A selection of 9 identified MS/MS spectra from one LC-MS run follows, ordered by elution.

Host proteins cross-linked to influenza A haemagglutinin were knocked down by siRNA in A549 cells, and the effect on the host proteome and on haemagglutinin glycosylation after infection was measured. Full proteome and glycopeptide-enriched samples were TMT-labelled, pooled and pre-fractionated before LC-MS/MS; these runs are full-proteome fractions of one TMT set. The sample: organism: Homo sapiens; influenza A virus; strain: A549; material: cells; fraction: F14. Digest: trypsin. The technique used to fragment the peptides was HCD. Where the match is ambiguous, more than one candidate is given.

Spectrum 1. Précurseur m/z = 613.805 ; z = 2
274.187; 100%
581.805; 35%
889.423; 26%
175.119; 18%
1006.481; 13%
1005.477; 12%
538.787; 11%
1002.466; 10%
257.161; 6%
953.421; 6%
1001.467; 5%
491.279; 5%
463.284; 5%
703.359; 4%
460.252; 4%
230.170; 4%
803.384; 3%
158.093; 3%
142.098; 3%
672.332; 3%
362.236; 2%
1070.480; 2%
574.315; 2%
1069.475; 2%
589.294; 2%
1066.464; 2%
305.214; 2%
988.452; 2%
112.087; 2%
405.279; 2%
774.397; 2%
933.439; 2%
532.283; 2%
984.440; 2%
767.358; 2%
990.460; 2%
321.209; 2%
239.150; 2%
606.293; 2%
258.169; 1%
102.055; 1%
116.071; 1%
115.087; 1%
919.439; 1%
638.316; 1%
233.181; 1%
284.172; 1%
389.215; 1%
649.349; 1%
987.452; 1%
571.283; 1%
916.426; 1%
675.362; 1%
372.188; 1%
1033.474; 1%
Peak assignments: imm(E) = 102.055 | imm(R-NH3) = 112.087 | y1-NH3+ = 158.093 | y1+ = 175.119 | y2-NH3+ = 257.161 | y2+ = 274.187 | tag ion = 305.214 | b1+ = 362.236 | y3-NH3+ = 372.188 | y3+ = 389.215 | y4+ = 460.252 | a2+ = 463.284 | b2+ = 491.279 | y5-H2O+ = 571.283 | b3-CH4SO+ = 574.315 | parent-CH4SO++ = 581.805 | y5+ = 589.294 | b3+ = 638.316 | y6-CH4SO+ = 672.332 | b4-CH4SO+ = 703.359 | b4+ = 767.358 | b5-CH4SO+ = 774.397 | b6-CH4SO+ = 889.423 | b6+ = 953.421
Leading candidate: (tmtpro)-GEM(ox)EADVR [near certain]
Modifications: a TMTpro tag on the N-terminus and oxidation on M3
Formula: C43[13C]7H84N12[15N]2O19S
Matched intensity: 71%

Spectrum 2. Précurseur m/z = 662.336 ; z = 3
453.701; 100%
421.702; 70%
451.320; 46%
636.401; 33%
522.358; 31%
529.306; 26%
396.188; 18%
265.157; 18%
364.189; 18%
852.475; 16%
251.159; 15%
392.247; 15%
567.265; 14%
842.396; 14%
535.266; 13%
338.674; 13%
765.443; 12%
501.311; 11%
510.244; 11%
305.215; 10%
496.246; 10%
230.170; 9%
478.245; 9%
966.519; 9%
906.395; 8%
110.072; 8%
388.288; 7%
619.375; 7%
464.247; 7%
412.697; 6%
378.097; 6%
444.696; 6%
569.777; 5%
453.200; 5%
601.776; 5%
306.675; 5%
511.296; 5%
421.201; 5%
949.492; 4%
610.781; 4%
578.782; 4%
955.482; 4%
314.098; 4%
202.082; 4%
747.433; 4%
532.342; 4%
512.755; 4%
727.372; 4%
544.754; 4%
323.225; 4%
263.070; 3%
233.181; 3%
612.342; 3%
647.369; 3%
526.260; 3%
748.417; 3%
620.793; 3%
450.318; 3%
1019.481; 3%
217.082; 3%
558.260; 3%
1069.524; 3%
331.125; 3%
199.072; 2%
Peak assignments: imm(H) = 110.072 | internal-SE-H2O = 199.072 | internal-NS = 202.082 | internal-SE = 217.082 | internal-M(ox)D = 263.070 | b2++ = 265.157 | tag ion = 305.215 | internal-NSE = 331.125 | b3++ = 338.674 | internal-M(ox)DD = 378.097 | b1+ = 392.247 | b4++ = 396.188 | b5-H2O++ = 444.696 | y1+ = 451.320 | b5++ = 453.701 | a2+ = 501.311 | b6++ = 510.244 | b2-H2O+ = 511.296 | y2+ = 522.358 | b2+ = 529.306 | b7-H2O++ = 558.260 | b7++ = 567.265 | b8-H2O++ = 601.776 | b8++ = 610.781 | b3-CH4SO+ = 612.342 | y3-NH3+ = 619.375 | y3+ = 636.401 | b4-CH4SO+ = 727.372 | y4-H2O+ = 747.433 | y4-NH3+ = 748.417 | y4+ = 765.443 | b5-CH4SO+ = 842.396 | y5+ = 852.475 | b5+ = 906.395 | y6-NH3+ = 949.492 | b6-CH4SO+ = 955.482 | y6+ = 966.519 | b6+ = 1019.481 | b7-CH4SO+ = 1069.524
Leading candidate: (tmtpro)-SHM(ox)DDLNSENAK(tmtpro) [near certain]
Modifications: a TMTpro tag on the N-terminus, oxidation on M3 and a TMTpro tag on K12
Formula: C69[13C]14H135N19[15N]4O30S
Matched intensity: 69%

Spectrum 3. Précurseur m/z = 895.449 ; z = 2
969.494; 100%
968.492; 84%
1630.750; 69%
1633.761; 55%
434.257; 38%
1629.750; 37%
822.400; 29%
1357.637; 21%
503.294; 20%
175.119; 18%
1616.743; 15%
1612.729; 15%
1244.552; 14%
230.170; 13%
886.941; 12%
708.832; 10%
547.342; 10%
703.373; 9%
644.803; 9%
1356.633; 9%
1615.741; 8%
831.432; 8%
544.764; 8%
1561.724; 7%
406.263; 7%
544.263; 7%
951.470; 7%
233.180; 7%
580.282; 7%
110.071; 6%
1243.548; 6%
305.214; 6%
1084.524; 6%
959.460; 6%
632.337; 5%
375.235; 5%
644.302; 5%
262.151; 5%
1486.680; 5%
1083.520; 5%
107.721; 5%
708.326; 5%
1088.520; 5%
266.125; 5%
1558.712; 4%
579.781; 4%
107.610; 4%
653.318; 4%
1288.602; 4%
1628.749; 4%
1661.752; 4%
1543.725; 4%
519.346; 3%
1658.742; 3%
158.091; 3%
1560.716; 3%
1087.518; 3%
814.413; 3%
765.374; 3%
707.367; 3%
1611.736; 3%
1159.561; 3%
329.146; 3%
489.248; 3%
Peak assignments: imm(H) = 110.071 | y1-NH3+ = 158.091 | y1+ = 175.119 | y2+ = 262.151 | internal-HQ = 266.125 | tag ion = 305.214 | internal-QAE = 329.146 | y3+ = 375.235 | a1+ = 406.263 | b1+ = 434.257 | y4+ = 503.294 | a2+ = 519.346 | b6++ = 544.263 | b6++ iso1 = 544.764 | b2+ = 547.342 | b7++ = 579.781 | y5+ = 632.337 | b8++ = 644.302 | y6+ = 703.373 | b3+ = 707.367 | b9++ = 708.326 | y7-NH3+ = 814.413 | b4+ = 822.400 | y7+ = 831.432 | parent-NH3++ = 886.941 | y8-NH3+ = 951.470 | b5+ = 959.460 | y8+ = 968.492 | y8+ iso1 = 969.494 | y9+ = 1083.520 | y9+ iso1 = 1084.524 | b6+ = 1087.518 | y10+ = 1243.548 | y11+ = 1356.633
Leading candidate: (tmtpro)-EIC(cam)DHQAEQLSR [near certain]
Modifications: a TMTpro tag on the N-terminus and carbamidomethylation on C3
Formula: C67[13C]7H121N21[15N]2O26S
Matched intensity: 57%

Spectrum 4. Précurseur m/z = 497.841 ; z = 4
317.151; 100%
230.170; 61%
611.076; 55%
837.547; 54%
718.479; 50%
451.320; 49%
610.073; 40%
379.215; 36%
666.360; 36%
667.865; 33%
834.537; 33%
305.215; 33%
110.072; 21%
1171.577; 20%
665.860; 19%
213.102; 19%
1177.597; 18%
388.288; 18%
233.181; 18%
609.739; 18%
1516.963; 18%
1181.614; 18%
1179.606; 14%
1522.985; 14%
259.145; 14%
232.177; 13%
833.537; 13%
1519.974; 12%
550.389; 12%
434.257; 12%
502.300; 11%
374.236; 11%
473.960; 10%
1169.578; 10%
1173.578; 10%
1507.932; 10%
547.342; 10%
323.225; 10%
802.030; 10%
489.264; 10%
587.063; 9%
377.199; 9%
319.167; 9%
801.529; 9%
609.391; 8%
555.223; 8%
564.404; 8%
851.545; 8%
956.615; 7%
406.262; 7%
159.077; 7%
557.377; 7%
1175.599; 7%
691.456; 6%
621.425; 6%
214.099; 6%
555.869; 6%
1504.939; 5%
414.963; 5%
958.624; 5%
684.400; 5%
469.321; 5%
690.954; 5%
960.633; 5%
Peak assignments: tag ion = 305.215 | b1+ = 406.262 | y1+ = 451.320 | y2+ = 550.389 | y3+ = 621.425 | y4+ = 718.479
Leading candidate: (tmtpro)-TK(tmtpro)K(tmtpro)PAVK(tmtpro) [very likely]
Modifications: a TMTpro tag on the N-terminus, a TMTpro tag on K2, a TMTpro tag on K3 and a TMTpro tag on K7
Formula: C67[13C]28H166N14[15N]8O21
Matched intensity: 14%

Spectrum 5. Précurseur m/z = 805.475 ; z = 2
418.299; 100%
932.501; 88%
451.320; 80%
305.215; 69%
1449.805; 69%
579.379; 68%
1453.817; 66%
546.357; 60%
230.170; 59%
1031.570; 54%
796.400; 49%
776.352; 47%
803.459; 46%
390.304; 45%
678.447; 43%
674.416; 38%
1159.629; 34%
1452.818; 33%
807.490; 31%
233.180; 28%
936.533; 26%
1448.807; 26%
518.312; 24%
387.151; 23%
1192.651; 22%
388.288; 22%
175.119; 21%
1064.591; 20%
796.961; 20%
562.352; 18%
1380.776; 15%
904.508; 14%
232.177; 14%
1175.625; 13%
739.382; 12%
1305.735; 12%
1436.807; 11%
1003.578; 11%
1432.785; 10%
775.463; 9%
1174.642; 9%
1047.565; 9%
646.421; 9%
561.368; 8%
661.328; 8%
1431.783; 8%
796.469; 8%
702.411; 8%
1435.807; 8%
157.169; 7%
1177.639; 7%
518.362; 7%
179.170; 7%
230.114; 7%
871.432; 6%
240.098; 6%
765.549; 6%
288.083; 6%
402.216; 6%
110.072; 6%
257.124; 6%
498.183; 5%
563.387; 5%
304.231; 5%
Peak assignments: internal-QQ = 257.124 | tag ion = 305.215 | internal-QEE = 387.151 | a1+ = 390.304 | b1+ = 418.299 | y1+ = 451.320 | a2+ = 518.362 | b2+ = 546.357 | y2-H2O+ = 561.368 | y2-NH3+ = 562.352 | y2+ = 579.379 | a3+ = 646.421 | b3+ = 674.416 | y3+ = 678.447 | a4+ = 775.463 | parent-H2O++ = 796.469 | parent-NH3++ = 796.961 | b4+ = 803.459 | y4+ = 807.490 | a5+ = 904.508 | b5+ = 932.501 | y5+ = 936.533 | a6+ = 1003.578 | b6+ = 1031.570 | y6-NH3+ = 1047.565 | y6+ = 1064.591 | b7+ = 1159.629 | y7-H2O+ = 1174.642 | y7-NH3+ = 1175.625 | y7+ = 1192.651
Leading candidate: (tmtpro)-LQQEEVQK(tmtpro) [near certain]
Modifications: a TMTpro tag on the N-terminus and a TMTpro tag on K8
Formula: C58[13C]14H122N14[15N]4O22
Matched intensity: 61%

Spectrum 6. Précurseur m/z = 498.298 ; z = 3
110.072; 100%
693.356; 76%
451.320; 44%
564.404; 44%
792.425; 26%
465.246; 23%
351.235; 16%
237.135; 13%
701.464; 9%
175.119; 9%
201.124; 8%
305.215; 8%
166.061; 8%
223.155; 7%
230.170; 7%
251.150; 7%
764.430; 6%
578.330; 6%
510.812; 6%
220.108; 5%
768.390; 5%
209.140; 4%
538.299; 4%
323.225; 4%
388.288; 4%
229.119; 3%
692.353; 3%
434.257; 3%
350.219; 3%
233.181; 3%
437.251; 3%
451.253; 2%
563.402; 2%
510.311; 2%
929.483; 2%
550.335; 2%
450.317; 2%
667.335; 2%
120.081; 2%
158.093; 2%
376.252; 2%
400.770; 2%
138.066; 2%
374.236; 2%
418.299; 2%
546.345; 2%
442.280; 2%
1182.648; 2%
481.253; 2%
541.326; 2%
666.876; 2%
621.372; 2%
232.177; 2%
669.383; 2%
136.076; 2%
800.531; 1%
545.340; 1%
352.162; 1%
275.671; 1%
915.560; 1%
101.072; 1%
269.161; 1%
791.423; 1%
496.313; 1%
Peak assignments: imm(H) = 110.072 | internal-ID-CO = 201.124 | internal-VH-CO = 209.140 | internal-HL-CO = 223.155 | internal-ID = 229.119 | internal-VH = 237.135 | internal-HL = 251.150 | tag ion = 305.215 | internal-VHL = 350.219 | y3++ = 351.235 | internal-DVH = 352.162 | y4++ = 400.770 | a1+ = 437.251 | y1+ = 451.320 | b1+ = 465.246 | a2+ = 550.335 | y2+ = 564.404 | b2+ = 578.330 | b3+ = 693.356 | y3+ = 701.464 | a4+ = 764.430 | b4+ = 792.425 | y4+ = 800.531 | y5+ = 915.560 | b5+ = 929.483
Leading candidate: (tmtpro)-C(cam)IDVHLK(tmtpro) [near certain]
Modifications: a TMTpro tag on the N-terminus, carbamidomethylation on C1 and a TMTpro tag on K7
Formula: C54[13C]14H115N13[15N]4O17S
Matched intensity: 80%

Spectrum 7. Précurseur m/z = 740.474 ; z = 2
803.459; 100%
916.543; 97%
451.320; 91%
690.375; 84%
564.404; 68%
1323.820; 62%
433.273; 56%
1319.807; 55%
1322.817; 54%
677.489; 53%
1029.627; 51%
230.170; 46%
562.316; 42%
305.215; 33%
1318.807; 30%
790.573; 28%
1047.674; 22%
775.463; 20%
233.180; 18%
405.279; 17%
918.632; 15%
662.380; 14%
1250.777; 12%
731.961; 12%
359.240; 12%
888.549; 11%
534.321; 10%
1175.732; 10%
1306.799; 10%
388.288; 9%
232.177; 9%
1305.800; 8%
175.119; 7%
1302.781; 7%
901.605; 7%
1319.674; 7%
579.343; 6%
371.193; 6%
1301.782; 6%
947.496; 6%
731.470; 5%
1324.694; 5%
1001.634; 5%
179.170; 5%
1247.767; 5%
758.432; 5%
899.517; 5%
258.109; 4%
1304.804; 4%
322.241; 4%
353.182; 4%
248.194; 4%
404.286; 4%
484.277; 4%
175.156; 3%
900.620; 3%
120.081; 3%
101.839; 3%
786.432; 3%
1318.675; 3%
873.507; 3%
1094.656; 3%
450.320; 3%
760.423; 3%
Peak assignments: internal-EQ = 258.109 | tag ion = 305.215 | internal-EQL-H2O = 353.182 | internal-EQL = 371.193 | a1+ = 405.279 | b1+ = 433.273 | y1+ = 451.320 | internal-EQLL = 484.277 | a2+ = 534.321 | b2+ = 562.316 | y2+ = 564.404 | a3+ = 662.380 | y3+ = 677.489 | b3+ = 690.375 | parent-H2O++ = 731.470 | parent-NH3++ = 731.961 | a4+ = 775.463 | b4-NH3+ = 786.432 | y4+ = 790.573 | b4+ = 803.459 | a5+ = 888.549 | b5-NH3+ = 899.517 | y5-NH3+ = 901.605 | b5+ = 916.543 | y5+ = 918.632 | a6+ = 1001.634 | b6+ = 1029.627 | y6+ = 1047.674
Leading candidate: (tmtpro)-QEQLLLK(tmtpro) [near certain]
Modifications: a TMTpro tag on the N-terminus and a TMTpro tag on K7
Formula: C55[13C]14H120N12[15N]4O18
Matched intensity: 67%

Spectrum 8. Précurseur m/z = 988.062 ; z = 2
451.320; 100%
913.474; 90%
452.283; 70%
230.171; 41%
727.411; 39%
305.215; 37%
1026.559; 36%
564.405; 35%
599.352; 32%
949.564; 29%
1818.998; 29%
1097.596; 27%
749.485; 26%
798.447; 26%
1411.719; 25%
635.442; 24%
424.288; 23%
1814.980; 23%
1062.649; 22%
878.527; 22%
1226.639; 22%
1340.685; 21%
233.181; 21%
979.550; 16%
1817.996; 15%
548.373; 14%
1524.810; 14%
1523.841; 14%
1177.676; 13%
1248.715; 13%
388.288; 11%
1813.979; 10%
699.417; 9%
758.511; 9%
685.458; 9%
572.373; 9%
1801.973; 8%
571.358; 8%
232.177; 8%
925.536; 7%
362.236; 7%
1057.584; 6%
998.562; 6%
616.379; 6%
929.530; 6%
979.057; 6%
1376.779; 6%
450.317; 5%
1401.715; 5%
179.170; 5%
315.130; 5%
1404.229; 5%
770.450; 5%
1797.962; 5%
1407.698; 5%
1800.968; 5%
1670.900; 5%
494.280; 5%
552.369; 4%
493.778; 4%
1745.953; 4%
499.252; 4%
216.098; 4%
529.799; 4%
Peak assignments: tag ion = 305.215 | internal-QAD = 315.130 | a1+ = 424.288 | y1+ = 451.320 | b1+ = 452.283 | y2+ = 564.405 | a2+ = 571.358 | b2+ = 599.352 | y3+ = 635.442 | a3+ = 699.417 | b3+ = 727.411 | y4+ = 749.485 | a4+ = 770.450 | b4+ = 798.447 | y5+ = 878.527 | b5+ = 913.474 | y6+ = 949.564 | parent-H2O++ = 979.057 | parent-NH3++ = 979.550 | a6+ = 998.562 | b6+ = 1026.559 | y7+ = 1062.649 | b7+ = 1097.596 | y8+ = 1177.676 | b8+ = 1226.639 | y9+ = 1248.715 | b9+ = 1340.685 | y10+ = 1376.779 | b10+ = 1411.719 | y11+ = 1523.841 | b11+ = 1524.810
Leading candidate: (tmtpro)-FFQADIAENALK(tmtpro) [near certain]
Modifications: a TMTpro tag on the N-terminus and a TMTpro tag on K12
Formula: C79[13C]14H145N17[15N]4O25
Matched intensity: 73%

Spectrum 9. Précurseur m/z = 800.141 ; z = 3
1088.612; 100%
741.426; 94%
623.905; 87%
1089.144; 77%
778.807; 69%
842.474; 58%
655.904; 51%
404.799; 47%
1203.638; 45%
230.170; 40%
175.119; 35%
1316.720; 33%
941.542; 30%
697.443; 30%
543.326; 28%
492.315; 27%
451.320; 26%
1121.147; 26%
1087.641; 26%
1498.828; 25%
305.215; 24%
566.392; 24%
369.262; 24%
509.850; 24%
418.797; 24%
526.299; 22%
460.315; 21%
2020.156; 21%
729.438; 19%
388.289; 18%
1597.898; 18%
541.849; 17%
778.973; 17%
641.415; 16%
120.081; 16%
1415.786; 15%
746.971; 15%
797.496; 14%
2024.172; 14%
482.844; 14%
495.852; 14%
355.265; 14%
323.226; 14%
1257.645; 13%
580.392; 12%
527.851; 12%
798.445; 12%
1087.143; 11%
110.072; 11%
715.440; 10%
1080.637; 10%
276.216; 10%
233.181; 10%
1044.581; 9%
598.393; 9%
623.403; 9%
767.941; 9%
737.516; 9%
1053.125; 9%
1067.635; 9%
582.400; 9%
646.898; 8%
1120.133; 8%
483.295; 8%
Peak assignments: imm(F) = 120.081 | y1+ = 175.119 | tag ion = 305.215 | b1++ = 369.262 | b2++ = 418.797 | b3++ = 492.315 | y5-NH3+ = 526.299 | b4++ = 541.849 | y5+ = 543.326 | b5++ = 598.393 | b6-H2O++ = 646.898 | b6++ = 655.904 | b7++ = 729.438 | b1+ = 737.516 | y7+ = 741.426 | parent-CH4SO+++ = 778.807 | b8++ = 778.973 | y8+ = 842.474 | y9+ = 941.542 | b14-H2O++ = 1053.125 | y10+ = 1088.612 | y11+ = 1203.638 | y12+ = 1316.720 | y13+ = 1415.786 | y14-CH4SO+ = 1498.828 | y15-CH4SO+ = 1597.898
Leading candidate: (tmtpro)-K(tmtpro)VM(ox)VLDFVTPTPLGTR [near certain]
Modifications: a TMTpro tag on the N-terminus, a TMTpro tag on K1 and oxidation on M3
Formula: C97[13C]14H186N22[15N]4O29S
Matched intensity: 52%